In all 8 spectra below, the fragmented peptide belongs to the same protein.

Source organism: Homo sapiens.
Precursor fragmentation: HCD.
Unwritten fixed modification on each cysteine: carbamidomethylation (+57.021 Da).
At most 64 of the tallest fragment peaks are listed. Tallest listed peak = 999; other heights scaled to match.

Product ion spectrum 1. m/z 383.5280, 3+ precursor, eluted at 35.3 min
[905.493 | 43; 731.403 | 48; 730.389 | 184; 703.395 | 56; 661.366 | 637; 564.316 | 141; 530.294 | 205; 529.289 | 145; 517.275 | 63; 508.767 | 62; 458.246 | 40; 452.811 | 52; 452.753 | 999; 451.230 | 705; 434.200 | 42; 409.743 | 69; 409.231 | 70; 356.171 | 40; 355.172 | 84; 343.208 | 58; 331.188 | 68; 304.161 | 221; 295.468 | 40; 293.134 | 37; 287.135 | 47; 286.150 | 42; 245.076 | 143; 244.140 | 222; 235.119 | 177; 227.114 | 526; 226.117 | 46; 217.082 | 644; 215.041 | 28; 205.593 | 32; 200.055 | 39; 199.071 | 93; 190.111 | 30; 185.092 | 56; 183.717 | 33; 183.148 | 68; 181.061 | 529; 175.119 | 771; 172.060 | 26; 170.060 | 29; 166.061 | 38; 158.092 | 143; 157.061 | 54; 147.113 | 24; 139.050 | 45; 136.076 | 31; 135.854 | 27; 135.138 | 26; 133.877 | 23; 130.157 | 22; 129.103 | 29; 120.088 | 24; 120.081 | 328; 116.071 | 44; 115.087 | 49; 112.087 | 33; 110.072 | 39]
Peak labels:
immonium R-NH3: 112.087
immonium F: 120.081
y1-NH3: 158.092
y1: 175.119
a2: 217.082
y3²⁺: 226.117
internal SR: 244.140
b2: 245.076
y2-H2O: 286.150
y2-NH3: 287.135
b5²⁺: 293.134
y2: 304.161
y5²⁺: 331.188
y3-NH3: 434.200
y3: 451.230
y7²⁺: 452.753
y8²⁺: 517.275
y4: 564.316
y5: 661.366
Best match: DESRPLFER
Estimated confidence: confident, 99%
Close rivals: none

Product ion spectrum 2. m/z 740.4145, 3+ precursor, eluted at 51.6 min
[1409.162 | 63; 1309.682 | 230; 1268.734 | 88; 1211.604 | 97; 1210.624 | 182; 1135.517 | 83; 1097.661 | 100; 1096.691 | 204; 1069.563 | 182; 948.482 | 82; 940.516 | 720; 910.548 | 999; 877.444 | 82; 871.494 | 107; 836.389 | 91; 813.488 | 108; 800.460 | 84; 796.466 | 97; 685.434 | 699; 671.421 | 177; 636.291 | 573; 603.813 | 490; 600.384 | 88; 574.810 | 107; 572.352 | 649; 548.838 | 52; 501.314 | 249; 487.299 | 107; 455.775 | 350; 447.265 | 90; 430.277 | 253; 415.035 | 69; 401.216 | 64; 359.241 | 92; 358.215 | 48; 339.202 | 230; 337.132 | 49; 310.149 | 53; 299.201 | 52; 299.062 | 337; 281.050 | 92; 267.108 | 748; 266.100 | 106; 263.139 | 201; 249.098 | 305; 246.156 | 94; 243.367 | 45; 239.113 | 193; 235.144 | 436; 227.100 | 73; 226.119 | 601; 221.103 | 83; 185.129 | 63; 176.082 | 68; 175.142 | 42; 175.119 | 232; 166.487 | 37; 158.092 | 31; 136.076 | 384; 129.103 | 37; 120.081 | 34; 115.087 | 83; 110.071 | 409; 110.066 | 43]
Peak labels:
immonium H: 110.071
immonium Y: 136.076
y1-NH3: 158.092
y1: 175.119
internal LA: 185.129
internal PQ: 226.119
a2: 235.144
internal HE-CO: 239.113
y2: 246.156
internal HE-H2O: 249.098
b2: 263.139
internal HE: 267.108
internal PQL: 339.202
b3-H2O: 358.215
y3: 359.241
y4: 430.277
y9-NH3²⁺: 447.265
y9²⁺: 455.775
y5: 501.314
y6: 572.352
y7: 685.434
y8-NH3: 796.466
y8: 813.488
y9: 910.548
b11: 1210.624
b12: 1309.682
Best match: YVLGQLQHEAAVPQLAAALAR
Estimated confidence: confident, 99%
Close rivals: none

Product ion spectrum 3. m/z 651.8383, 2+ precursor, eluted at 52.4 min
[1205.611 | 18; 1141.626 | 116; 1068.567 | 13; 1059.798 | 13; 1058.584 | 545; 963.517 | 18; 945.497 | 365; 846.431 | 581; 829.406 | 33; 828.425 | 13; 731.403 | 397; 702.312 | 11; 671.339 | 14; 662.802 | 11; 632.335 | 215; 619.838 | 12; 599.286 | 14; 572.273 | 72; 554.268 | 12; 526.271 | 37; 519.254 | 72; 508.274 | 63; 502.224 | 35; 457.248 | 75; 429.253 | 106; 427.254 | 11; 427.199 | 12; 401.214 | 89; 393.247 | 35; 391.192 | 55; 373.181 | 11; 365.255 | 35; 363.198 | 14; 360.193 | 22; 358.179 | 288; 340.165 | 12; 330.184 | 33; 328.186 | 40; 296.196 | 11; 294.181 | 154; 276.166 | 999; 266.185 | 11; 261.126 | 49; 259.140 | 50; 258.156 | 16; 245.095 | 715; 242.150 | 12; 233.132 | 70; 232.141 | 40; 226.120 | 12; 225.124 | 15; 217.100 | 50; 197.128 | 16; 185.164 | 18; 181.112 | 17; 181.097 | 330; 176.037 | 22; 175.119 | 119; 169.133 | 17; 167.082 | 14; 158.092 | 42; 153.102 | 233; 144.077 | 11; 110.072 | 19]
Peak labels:
y1-NH3: 158.092
y1: 175.119
b2-CH4SO: 181.097
a2: 217.100
internal M[Oxidation]L-CO: 233.132
internal LQ: 242.150
b2: 245.095
y2-H2O: 258.156
y2-NH3: 259.140
internal M[Oxidation]L: 261.126
y2: 276.166
b3-CH4SO: 294.181
internal LVD: 328.186
a3: 330.184
b3-H2O: 340.165
b3: 358.179
internal M[Oxidation]LV: 360.193
y3-H2O: 373.181
y3: 391.192
b4-CH4SO: 393.247
internal LVDV: 427.254
a4: 429.253
b4: 457.248
y4-NH3: 502.224
b5-CH4SO: 508.274
y4: 519.254
b5-H2O: 554.268
b5: 572.273
parent-CH4SO²⁺: 619.838
y5: 632.335
b6: 671.339
y6: 731.403
y7-H2O: 828.425
y7-NH3: 829.406
y7: 846.431
y8: 945.497
b9-CH4SO: 963.517
y9: 1058.584
y10-CH4SO: 1141.626
y10: 1205.611
Best match: PM[Oxidation]LVDVLQDTR
Estimated confidence: confident, 99%
Close rivals: none

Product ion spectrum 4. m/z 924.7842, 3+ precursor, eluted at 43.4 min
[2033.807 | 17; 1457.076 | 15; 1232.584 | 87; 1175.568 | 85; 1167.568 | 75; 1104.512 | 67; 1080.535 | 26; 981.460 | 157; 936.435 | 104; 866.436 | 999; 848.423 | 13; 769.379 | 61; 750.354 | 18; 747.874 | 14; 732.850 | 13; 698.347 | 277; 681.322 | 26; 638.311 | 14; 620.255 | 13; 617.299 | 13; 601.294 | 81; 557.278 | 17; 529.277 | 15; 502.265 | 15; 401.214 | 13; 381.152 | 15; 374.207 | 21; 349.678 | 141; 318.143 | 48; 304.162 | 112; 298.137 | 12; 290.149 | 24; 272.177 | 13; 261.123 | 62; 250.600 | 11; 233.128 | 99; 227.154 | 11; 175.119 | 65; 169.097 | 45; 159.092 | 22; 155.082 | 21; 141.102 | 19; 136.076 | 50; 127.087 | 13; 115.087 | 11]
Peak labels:
internal GP-CO: 127.087
immonium Y: 136.076
internal PA-CO: 141.102
internal GP: 155.082
immonium W: 159.092
internal PA: 169.097
y1: 175.119
internal PY-CO: 233.128
internal PY: 261.123
a2: 272.177
internal EPA: 298.137
y2: 304.162
internal GPY: 318.143
y6²⁺: 349.678
internal PYL: 374.207
internal HGGE: 381.152
y5: 601.294
y6-NH3: 681.322
y6: 698.347
y7: 769.379
y8-H2O: 848.423
y8: 866.436
b8: 936.435
y9: 981.460
y10: 1080.535
b10: 1104.512
y11: 1167.568
b11: 1175.568
b12: 1232.584
Best match: WLQQHGGEPAAGPYLSVDPAPPAEER
Estimated confidence: confident, 99%
Close rivals: none

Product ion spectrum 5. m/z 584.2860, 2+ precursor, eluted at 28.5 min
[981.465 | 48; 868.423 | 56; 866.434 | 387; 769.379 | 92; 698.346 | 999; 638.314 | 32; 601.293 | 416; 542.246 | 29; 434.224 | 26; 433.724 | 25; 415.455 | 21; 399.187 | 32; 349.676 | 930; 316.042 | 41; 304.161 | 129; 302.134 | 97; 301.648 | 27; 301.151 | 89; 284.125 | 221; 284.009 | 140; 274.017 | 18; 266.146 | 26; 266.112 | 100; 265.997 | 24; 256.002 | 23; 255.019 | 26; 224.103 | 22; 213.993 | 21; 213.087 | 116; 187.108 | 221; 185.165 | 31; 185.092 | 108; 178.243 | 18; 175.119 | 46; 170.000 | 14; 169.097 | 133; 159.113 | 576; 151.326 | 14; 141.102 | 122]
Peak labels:
a2: 159.113
b2-H2O: 169.097
y1: 175.119
internal DP-CO: 185.092
b2: 187.108
internal DP: 213.087
b3-H2O: 284.125
y5²⁺: 301.151
b3: 302.134
y2: 304.161
y6²⁺: 349.676
b4: 399.187
y8²⁺: 433.724
y8²⁺ 13C: 434.224
y5: 601.293
y6: 698.346
y7: 769.379
y8: 866.434
y9: 981.465
Best match: SVDPAPPAEER
Estimated confidence: confident, 99%
Close rivals: none

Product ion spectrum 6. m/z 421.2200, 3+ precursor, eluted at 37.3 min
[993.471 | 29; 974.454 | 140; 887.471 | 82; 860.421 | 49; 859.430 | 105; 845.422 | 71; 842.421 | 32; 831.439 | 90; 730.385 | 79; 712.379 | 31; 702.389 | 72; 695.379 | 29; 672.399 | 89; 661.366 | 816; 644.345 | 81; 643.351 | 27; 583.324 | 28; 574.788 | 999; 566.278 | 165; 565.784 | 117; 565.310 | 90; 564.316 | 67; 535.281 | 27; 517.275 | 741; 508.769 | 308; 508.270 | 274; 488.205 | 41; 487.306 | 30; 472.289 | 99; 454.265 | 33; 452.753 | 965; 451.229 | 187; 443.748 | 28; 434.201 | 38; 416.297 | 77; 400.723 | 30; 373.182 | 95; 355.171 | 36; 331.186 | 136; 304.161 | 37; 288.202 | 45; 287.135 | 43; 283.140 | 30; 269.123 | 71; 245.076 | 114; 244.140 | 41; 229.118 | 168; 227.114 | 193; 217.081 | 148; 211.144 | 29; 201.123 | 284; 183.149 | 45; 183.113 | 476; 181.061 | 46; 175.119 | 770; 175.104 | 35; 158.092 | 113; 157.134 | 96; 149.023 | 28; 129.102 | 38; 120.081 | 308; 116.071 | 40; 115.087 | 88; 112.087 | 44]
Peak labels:
immonium R-NH3: 112.087
immonium F: 120.081
y1-NH3: 158.092
y1: 175.119
internal PL-CO: 183.149
a2: 201.123
internal PL: 211.144
internal ES: 217.081
b2: 229.118
internal SR: 244.140
internal DE: 245.076
y2-NH3: 287.135
y2: 304.161
y5²⁺: 331.186
internal ESR-H2O: 355.171
internal ESR: 373.182
y6-NH3²⁺: 400.723
y3-NH3: 434.201
y7-H2O²⁺: 443.748
y3: 451.229
y7²⁺: 452.753
y8-H2O²⁺: 508.270
y8-H2O²⁺ 13C: 508.769
y8²⁺: 517.275
y4: 564.316
y9-H2O²⁺: 565.784
y9-NH3²⁺: 566.278
y9²⁺: 574.788
y5-H2O: 643.351
y5-NH3: 644.345
y5: 661.366
y7-NH3: 887.471
Best match: LDESRPLFER
Estimated confidence: probable, 90%
Close rivals: none

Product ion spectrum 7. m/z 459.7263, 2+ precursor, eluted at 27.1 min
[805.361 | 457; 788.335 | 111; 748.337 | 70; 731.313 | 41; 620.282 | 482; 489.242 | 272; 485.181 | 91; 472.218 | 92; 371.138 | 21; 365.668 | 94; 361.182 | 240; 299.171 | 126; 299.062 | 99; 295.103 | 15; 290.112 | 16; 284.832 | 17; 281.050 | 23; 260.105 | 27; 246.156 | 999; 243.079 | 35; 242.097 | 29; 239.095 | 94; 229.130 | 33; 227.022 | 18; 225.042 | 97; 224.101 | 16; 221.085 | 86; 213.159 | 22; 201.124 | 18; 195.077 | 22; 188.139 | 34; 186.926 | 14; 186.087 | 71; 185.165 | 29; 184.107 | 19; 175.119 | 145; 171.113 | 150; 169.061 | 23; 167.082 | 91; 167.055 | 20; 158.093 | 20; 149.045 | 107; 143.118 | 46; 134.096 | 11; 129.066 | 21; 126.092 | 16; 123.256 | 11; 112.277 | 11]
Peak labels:
a2: 143.118
y1-NH3: 158.093
b2: 171.113
y1: 175.119
internal GQ: 186.087
y2-NH3: 229.130
y2: 246.156
internal QM: 260.105
b3: 299.171
y3: 361.182
y6-H2O²⁺: 365.668
y4-NH3: 472.218
y4: 489.242
y5: 620.282
y6-NH3: 731.313
y6: 748.337
y7-NH3: 788.335
y7: 805.361
Best match: LGQMQDAR
Estimated confidence: confident, 99%
Close rivals: none

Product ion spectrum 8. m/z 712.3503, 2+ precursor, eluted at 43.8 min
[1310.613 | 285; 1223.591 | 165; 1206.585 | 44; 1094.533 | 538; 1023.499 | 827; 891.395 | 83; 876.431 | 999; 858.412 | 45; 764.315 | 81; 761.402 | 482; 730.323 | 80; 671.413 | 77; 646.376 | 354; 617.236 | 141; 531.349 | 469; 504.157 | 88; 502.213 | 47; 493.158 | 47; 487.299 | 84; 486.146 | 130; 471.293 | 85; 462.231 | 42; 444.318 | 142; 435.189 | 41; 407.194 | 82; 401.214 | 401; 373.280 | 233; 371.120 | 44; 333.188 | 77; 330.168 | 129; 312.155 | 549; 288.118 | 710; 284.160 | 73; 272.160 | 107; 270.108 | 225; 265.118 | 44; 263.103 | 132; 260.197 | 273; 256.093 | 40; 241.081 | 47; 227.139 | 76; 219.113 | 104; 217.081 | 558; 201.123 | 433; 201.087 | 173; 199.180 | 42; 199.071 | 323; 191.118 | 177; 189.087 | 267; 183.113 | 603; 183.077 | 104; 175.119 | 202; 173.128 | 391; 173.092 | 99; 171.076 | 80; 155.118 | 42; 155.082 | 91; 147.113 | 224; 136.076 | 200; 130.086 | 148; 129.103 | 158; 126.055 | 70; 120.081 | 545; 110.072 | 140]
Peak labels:
immonium F: 120.081
y1-H2O: 129.103
y1-NH3: 130.086
y1: 147.113
internal Q[Deamidated]A-CO: 173.092
a2: 173.128
b2-H2O: 183.113
internal SQ[Deamidated]-CO: 189.087
internal AF-CO: 191.118
internal SQ[Deamidated]-H2O: 199.071
internal Q[Deamidated]A: 201.087
b2: 201.123
internal SQ[Deamidated]: 217.081
internal AF: 219.113
y2: 260.197
internal FD: 263.103
internal SQ[Deamidated]A-H2O: 270.108
internal SAL: 272.160
internal SQ[Deamidated]A: 288.118
b3-H2O: 312.155
b3: 330.168
y3: 373.280
internal SQ[Deamidated]AF: 435.189
y4: 444.318
internal FDDD: 493.158
y5: 531.349
y6: 646.376
y7: 761.402
y8-H2O: 858.412
y8: 876.431
y9: 1023.499
y10: 1094.533
y12: 1310.613
Best match: ISQ[Deamidated]AFDDDSALLK
Estimated confidence: confident, 99%
Close rivals: none

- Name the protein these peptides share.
  Deoxyhypusine hydroxylase (DOHH, Q9BU89).

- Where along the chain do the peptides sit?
  ISQAFDDDSALLK (43-55), LGQMQDAR (62-69), PMLVDVLQDTR (72-82), WLQQHGGEPAAGPYLSVDPAPPAEER (131-156), SVDPAPPAEER (146-156), LDESRPLFER (166-175), DESRPLFER (167-175), YVLGQLQHEAAVPQLAAALAR (211-231).

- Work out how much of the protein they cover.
  They cover 29% of the protein, 89 of its 302 residues.